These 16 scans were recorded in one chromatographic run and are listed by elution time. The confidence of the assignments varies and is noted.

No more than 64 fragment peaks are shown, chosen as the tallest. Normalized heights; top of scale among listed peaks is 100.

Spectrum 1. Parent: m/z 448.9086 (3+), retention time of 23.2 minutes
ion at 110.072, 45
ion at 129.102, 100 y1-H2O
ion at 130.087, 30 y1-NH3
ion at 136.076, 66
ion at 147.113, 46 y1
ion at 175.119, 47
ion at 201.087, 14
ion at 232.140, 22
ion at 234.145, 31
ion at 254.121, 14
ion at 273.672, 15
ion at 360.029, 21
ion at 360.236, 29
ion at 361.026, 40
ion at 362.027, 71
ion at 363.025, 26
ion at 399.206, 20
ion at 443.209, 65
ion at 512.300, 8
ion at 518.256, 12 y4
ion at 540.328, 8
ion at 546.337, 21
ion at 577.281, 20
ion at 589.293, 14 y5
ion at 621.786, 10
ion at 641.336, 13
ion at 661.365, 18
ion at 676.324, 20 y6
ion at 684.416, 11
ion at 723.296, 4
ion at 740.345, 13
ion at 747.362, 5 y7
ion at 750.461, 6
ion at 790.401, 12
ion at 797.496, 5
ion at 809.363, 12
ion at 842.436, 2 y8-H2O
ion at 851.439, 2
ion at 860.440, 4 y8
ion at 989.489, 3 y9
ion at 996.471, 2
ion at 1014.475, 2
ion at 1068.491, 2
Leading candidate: LNKELASAEQNK
Estimated probability: 90%

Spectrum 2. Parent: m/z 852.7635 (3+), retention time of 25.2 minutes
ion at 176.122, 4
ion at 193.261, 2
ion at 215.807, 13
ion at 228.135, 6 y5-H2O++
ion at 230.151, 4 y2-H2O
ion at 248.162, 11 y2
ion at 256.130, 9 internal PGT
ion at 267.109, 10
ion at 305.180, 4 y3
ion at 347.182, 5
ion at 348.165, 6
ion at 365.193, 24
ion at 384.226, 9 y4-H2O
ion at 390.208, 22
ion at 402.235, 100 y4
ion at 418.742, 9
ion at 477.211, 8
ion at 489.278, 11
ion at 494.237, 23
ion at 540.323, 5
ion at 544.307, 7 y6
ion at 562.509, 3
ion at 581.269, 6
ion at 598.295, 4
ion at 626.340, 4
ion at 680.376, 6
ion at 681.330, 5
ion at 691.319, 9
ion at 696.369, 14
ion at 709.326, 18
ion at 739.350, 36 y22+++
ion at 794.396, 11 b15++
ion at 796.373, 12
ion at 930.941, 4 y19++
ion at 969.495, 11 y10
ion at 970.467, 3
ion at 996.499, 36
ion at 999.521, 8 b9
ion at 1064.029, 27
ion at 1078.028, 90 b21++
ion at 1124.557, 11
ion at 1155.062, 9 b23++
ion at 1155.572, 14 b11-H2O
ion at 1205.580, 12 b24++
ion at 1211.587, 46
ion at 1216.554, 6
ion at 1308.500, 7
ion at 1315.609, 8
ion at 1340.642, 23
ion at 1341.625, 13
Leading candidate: ALRVQQSSESSGNSRPQAEAAPGTK
Estimated probability: 90%
Probable second peptide in the scan: INHESQWPSHVSQR [z=2] - b3 365.193, y3 390.208, y4 489.278, b4 494.237, b5 581.269, y5 626.340, b6 709.326, y8 996.499, y9 1124.557, y10 1211.587, b10 1216.554, b11 1315.609

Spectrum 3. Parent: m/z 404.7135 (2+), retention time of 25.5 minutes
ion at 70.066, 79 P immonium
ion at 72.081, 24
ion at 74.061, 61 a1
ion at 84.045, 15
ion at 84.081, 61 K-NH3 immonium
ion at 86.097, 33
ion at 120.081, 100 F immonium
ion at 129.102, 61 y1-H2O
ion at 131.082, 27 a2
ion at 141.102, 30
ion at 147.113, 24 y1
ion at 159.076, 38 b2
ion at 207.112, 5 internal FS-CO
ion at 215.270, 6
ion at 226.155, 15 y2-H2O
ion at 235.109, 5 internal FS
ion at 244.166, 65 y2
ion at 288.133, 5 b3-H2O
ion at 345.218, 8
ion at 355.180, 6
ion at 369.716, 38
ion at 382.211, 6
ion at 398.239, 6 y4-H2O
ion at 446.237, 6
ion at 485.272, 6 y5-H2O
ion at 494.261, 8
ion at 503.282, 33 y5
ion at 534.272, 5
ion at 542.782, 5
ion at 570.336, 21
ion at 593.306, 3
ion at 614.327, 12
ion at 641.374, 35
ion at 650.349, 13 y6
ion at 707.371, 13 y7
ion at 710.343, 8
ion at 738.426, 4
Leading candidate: TGFSATPK
Estimated probability: 99%

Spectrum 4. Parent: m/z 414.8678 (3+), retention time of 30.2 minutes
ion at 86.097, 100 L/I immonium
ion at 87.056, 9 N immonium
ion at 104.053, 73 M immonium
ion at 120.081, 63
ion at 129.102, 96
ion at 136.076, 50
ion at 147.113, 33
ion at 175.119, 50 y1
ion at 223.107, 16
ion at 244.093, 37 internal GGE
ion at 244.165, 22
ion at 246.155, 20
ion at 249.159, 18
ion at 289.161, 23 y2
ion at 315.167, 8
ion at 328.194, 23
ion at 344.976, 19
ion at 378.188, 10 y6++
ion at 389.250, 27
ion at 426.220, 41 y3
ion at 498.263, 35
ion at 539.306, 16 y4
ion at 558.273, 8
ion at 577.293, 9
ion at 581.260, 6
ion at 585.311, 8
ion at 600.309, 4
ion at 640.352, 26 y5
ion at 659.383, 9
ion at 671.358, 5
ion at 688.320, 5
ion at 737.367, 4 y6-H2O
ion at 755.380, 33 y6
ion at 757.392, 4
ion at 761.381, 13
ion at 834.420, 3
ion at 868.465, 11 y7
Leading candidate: MGGELDTLHNR
Estimated probability: 99%

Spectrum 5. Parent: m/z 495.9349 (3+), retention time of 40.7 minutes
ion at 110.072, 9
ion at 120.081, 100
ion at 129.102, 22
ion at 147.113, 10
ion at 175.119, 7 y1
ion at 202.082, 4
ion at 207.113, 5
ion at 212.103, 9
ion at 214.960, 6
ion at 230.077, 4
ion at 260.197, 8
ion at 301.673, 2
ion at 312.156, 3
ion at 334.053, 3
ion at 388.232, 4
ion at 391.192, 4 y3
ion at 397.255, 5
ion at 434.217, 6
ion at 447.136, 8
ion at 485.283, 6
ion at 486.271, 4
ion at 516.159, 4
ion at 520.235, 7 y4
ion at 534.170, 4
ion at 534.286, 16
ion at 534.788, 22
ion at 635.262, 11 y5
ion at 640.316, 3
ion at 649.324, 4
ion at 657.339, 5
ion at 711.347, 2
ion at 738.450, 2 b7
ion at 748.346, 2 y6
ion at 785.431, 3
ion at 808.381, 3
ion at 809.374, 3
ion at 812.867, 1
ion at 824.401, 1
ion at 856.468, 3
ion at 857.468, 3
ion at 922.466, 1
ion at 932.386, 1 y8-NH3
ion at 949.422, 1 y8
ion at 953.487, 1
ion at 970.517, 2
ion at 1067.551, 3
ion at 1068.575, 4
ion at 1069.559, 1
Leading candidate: VKIPVSNLDEESR
Estimated probability: 90%

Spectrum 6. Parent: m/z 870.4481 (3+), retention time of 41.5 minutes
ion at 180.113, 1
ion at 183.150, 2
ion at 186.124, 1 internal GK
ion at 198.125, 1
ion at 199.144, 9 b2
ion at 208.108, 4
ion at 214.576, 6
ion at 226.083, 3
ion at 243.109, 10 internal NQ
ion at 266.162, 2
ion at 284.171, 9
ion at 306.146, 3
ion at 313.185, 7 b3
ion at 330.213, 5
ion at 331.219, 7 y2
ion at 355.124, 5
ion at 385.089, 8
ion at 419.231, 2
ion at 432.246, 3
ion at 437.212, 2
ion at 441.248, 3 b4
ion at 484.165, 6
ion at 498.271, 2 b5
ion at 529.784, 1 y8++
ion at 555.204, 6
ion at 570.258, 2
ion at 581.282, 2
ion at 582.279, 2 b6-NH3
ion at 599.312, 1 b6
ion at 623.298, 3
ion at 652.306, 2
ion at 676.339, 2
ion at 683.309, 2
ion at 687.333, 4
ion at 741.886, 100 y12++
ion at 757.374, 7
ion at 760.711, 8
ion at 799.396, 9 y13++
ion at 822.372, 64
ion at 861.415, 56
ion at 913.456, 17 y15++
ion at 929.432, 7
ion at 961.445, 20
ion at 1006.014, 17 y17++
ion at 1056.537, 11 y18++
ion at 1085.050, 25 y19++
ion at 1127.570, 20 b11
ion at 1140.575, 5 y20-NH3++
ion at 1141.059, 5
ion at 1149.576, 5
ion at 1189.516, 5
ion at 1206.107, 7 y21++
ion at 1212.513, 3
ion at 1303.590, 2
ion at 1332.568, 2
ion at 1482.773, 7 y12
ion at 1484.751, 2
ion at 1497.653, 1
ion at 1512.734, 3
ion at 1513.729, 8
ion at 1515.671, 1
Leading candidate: VVNQGTGKDLDPNNVVIEQEERR
Estimated probability: 90%

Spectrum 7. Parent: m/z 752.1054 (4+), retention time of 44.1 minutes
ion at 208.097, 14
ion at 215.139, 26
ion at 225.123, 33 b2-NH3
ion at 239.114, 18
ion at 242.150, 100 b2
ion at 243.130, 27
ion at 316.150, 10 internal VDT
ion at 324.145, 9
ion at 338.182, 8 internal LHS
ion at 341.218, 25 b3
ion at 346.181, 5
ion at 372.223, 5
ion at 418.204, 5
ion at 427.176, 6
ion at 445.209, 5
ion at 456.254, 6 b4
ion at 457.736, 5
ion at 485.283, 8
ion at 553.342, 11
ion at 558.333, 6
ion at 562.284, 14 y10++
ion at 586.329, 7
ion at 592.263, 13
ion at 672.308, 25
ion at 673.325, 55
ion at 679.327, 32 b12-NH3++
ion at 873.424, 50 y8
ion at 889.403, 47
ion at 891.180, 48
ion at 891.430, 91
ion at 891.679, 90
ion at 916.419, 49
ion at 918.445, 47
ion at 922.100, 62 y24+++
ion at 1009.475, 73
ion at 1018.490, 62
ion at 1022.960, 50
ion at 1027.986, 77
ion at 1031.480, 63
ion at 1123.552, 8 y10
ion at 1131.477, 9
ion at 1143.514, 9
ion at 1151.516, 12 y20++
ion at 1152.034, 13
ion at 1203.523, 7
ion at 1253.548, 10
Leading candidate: IQVDTFKQNENGEYTDHLHSASCQIK
Estimated probability: 60%

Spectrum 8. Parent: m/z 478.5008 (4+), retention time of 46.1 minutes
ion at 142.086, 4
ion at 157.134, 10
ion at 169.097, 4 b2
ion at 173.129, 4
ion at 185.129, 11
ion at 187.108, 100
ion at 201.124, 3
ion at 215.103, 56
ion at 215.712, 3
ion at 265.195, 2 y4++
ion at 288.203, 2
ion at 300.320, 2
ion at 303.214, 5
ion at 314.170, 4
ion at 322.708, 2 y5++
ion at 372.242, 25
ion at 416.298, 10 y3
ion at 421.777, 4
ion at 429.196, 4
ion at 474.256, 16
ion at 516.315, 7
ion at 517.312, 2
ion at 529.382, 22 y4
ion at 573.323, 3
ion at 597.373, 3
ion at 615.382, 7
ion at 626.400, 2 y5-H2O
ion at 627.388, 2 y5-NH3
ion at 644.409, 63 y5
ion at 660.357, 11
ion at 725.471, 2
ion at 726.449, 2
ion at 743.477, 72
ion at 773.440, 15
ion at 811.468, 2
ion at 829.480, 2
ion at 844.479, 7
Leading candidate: APWAVLCYYAEDLRLK
Estimated probability: 90%
Probable second peptide in the scan: DVVDLIRK [z=2] - b2 215.103, y2 303.214, b3 314.170, b4 429.196, y6 743.477, b7 811.468

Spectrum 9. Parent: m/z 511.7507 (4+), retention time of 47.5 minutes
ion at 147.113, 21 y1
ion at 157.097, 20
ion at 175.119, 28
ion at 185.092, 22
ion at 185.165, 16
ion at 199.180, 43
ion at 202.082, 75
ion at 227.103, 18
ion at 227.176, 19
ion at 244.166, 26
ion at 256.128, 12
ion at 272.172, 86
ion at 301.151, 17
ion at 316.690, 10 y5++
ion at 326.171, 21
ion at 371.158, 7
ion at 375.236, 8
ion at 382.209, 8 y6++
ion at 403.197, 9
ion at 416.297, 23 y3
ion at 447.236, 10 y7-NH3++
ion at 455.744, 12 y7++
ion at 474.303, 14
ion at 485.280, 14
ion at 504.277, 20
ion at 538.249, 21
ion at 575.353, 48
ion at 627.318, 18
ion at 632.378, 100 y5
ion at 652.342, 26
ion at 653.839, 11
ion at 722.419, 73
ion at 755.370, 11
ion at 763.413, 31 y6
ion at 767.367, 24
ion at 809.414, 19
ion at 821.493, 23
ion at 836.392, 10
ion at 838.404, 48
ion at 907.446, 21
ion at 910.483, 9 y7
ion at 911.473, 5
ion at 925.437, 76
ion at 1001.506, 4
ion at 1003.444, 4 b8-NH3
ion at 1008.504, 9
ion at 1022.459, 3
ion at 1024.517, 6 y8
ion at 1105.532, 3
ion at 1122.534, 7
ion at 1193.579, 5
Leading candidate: NQEEYKEVNFMSELRK
Estimated probability: 90%
Probable second peptide in the scan: SNVFTVVTR [z=2] - y1 175.119, b2 202.082, b3 301.151, y3 375.236, y4 474.303, y5 575.353, y6 722.419, y7 821.493

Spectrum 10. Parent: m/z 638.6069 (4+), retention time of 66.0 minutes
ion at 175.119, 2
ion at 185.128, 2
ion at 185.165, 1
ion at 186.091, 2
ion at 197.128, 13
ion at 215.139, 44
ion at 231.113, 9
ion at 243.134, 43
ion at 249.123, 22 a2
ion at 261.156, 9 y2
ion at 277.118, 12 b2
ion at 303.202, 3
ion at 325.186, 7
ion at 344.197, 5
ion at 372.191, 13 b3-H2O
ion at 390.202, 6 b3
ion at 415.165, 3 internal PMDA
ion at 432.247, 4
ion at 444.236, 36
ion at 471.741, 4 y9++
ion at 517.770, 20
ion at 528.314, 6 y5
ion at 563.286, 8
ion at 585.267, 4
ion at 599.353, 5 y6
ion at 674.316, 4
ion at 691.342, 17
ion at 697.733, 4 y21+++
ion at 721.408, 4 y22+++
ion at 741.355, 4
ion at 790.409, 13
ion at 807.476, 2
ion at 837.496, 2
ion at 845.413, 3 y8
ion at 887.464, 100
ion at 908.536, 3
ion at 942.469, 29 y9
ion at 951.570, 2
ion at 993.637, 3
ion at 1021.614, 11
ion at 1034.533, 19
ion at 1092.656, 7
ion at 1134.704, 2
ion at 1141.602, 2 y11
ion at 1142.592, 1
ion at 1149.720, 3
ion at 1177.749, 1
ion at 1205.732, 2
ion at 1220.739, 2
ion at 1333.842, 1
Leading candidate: EFLAGAARPGLLTLAKPMDAPAVNK
Estimated probability: 90%

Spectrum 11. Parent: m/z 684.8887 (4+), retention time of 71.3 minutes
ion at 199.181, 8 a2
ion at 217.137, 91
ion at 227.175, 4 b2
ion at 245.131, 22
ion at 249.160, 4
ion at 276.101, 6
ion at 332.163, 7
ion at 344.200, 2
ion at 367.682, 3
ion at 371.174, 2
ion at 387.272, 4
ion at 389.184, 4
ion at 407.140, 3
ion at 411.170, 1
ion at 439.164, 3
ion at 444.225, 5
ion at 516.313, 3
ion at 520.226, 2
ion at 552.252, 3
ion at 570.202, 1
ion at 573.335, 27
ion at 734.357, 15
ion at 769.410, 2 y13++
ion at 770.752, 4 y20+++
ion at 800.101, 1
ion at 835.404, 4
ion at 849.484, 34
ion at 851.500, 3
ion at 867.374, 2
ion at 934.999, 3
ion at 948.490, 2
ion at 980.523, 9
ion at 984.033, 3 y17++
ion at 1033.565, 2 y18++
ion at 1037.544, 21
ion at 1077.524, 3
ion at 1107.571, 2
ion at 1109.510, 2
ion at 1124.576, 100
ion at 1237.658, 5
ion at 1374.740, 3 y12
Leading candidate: IILSPFVVTTKYPTFQDRPVSSLK
Estimated probability: 90%

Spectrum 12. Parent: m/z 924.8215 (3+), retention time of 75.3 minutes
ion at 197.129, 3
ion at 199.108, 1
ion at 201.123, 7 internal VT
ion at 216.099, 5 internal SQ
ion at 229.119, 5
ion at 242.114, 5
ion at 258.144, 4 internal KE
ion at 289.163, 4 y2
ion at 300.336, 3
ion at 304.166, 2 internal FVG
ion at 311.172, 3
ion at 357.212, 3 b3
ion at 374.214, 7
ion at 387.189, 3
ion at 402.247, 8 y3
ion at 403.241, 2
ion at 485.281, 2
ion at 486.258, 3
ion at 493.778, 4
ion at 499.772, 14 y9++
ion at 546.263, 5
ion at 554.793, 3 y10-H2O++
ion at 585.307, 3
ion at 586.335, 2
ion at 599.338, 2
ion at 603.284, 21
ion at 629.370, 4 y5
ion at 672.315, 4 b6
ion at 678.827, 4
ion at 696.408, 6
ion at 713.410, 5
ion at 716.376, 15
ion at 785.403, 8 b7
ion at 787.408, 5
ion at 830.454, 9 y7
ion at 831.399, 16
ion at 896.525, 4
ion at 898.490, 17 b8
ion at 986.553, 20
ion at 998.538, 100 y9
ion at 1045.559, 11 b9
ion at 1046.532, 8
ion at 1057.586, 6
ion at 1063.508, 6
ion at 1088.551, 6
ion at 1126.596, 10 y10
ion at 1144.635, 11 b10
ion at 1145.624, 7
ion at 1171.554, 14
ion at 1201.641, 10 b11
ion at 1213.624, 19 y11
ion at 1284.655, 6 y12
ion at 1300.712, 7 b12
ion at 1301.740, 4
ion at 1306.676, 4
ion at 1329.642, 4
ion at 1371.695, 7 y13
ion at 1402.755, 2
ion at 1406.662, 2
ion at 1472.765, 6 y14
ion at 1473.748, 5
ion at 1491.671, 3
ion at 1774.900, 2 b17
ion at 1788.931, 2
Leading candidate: VKEDAELIFVGVTSASQPANSNILNR
Estimated probability: 99%

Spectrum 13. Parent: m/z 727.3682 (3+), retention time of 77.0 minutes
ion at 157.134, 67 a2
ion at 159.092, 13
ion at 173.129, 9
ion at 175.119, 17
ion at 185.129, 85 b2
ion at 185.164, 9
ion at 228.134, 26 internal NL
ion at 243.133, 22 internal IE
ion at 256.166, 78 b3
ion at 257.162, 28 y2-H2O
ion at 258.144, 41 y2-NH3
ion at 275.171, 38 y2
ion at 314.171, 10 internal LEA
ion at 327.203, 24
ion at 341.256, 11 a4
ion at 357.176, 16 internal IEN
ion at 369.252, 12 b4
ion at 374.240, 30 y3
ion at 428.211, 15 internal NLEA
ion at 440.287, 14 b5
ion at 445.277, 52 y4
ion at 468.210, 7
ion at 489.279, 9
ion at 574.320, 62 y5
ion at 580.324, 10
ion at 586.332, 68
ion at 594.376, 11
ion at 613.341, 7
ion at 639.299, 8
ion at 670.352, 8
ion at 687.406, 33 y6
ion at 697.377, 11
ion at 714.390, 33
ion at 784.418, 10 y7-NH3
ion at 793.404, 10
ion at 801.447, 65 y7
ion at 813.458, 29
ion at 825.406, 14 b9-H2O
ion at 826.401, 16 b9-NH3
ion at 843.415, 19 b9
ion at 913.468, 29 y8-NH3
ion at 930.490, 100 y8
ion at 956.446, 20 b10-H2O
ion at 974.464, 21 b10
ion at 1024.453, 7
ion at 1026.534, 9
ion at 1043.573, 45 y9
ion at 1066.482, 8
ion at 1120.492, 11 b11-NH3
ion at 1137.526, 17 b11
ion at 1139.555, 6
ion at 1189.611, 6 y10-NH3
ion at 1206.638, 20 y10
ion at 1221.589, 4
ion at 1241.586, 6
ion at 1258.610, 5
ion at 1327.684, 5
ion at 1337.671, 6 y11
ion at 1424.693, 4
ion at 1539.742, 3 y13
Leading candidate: ALALANSDSMYIENLEAVQK
Estimated probability: 99%

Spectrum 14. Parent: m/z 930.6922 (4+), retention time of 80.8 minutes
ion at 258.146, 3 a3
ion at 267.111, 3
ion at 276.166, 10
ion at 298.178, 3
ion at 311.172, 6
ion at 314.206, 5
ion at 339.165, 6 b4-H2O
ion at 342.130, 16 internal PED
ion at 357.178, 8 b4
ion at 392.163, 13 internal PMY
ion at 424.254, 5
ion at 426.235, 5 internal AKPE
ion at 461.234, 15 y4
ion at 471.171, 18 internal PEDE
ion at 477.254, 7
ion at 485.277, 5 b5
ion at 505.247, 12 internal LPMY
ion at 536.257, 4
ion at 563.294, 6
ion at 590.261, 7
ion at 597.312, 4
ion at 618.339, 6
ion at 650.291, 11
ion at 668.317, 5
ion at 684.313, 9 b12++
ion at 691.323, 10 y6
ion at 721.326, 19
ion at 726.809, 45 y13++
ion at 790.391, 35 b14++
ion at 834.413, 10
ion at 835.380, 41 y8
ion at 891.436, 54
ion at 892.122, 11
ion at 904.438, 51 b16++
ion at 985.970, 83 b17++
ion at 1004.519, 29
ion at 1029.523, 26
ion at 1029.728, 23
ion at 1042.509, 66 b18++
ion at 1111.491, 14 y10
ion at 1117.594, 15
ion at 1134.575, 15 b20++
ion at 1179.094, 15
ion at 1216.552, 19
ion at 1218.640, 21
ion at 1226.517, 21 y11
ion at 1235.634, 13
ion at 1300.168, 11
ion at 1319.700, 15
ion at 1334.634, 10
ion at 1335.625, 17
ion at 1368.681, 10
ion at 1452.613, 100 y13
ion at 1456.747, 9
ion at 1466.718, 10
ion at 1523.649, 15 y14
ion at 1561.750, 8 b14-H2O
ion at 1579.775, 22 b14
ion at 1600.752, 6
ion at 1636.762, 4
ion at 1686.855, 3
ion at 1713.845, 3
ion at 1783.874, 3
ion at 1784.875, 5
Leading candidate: EVGAKPEDEQFHVLPMYIIAPEDEFGSTEGQEK
Estimated probability: 90%

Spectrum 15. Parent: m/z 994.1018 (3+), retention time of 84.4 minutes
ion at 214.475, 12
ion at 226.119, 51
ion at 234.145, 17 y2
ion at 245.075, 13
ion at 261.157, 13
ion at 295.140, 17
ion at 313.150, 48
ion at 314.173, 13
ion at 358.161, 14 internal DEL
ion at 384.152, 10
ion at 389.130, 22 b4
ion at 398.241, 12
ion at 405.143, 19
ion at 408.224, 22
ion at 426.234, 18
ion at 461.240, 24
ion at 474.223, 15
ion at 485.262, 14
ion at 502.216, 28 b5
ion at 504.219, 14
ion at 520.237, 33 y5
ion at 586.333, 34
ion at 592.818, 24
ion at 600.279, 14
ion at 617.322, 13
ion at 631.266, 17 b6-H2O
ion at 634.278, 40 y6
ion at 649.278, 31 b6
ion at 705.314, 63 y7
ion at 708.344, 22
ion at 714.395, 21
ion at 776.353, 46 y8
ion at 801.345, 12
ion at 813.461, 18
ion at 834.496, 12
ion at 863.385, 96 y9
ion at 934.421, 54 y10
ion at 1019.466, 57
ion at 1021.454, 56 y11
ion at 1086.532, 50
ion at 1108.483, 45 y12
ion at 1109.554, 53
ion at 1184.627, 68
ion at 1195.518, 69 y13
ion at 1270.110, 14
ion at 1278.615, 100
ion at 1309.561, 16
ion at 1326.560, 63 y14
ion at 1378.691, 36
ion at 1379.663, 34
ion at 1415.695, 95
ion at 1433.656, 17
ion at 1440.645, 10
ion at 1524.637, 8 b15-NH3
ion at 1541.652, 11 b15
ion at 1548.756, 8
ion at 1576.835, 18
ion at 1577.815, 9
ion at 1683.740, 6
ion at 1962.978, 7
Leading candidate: GSDELFSTCVSNGPFIMSSSASAANGNDSK
Estimated probability: 99%

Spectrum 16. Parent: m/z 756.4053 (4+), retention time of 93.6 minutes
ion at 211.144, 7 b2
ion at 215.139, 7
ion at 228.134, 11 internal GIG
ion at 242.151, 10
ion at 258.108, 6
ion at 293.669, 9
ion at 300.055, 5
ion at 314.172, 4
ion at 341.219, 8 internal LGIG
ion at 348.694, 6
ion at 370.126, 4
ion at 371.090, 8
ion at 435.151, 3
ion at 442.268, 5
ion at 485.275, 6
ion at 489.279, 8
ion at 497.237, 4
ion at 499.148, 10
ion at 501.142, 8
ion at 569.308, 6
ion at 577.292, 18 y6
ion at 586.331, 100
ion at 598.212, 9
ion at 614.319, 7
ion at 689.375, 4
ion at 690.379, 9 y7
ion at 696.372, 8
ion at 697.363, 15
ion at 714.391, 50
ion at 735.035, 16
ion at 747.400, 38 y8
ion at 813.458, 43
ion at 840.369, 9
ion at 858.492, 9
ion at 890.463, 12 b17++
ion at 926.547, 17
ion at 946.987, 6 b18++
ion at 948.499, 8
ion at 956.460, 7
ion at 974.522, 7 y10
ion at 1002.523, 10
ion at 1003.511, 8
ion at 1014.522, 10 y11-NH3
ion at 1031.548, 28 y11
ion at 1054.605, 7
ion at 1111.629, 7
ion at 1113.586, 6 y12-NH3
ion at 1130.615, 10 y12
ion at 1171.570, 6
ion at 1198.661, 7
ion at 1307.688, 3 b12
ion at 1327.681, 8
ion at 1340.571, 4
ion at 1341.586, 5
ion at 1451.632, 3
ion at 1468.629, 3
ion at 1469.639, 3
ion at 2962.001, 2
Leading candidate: LPPNKLVSDDLDSSLANLVGNLGIGNGTTK
Estimated probability: 90%

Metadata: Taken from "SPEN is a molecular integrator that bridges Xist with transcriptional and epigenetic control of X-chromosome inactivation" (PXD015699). The specimen is from Mus musculus. The study asks how the Xist-binding protein SPEN mediates gene silencing during X-chromosome loss of activity in mouse embryos and embryonic stem cells. Proteomics after GFP-trap pull-down from nuclear extracts was used to identify protein partners of SPEN's SPOC domain. Conditions of this sample: material: nuclear extract; extract: GFP-trap immunoprecipitate. Protein cleavage by trypsin. How were the spectra acquired? On Q Exactive HF-X, using HCD.